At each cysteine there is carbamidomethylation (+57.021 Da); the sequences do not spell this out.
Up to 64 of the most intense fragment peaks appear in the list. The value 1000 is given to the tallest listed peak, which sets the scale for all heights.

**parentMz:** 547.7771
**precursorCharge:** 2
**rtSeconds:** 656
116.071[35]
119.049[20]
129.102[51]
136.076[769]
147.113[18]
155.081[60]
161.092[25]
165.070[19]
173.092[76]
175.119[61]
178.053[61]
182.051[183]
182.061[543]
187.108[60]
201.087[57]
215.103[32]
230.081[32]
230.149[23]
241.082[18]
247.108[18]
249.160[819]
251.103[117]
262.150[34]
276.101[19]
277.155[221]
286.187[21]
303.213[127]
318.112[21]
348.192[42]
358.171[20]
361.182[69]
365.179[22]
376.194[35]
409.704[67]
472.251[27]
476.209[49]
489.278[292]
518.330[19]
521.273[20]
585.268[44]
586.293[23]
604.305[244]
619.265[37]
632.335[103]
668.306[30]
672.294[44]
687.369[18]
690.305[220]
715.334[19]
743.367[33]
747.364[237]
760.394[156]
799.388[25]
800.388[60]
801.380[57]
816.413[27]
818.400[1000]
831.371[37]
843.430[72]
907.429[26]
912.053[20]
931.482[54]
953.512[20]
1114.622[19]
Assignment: YIAE[Methyl]DADRK, probability 0.90
Formula: C47H75N13O17
Explained intensity: 62%
Bond coverage: 7 of 8
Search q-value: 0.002
Precursor neutral mass: 1093.540 Da
Order not shown by the fragments: A6-D7
Assigned peaks: 818.400 = y7, 249.160 = a2, 136.076 = Imm-Y, 489.278 = y4, 604.305 = y5, 747.364 = y6, 277.155 = b2, 303.213 = y2, 409.704 = y7(2+), 800.388 = y7-H2O, 187.108 = internal AE[Methyl]-CO, 801.380 = y7-NH3, 931.482 = y8, 129.102 = y1-H2O, 348.192 = b3, 215.103 = internal AE[Methyl], 472.251 = y4-NH3, 586.293 = y5-H2O, 365.179 = y6-H2O(2+), 286.187 = y2-NH3, 147.113 = y1

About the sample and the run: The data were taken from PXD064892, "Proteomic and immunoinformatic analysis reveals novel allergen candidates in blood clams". Digestion: trypsin. Note that the instrument was Orbitrap Exploris 240.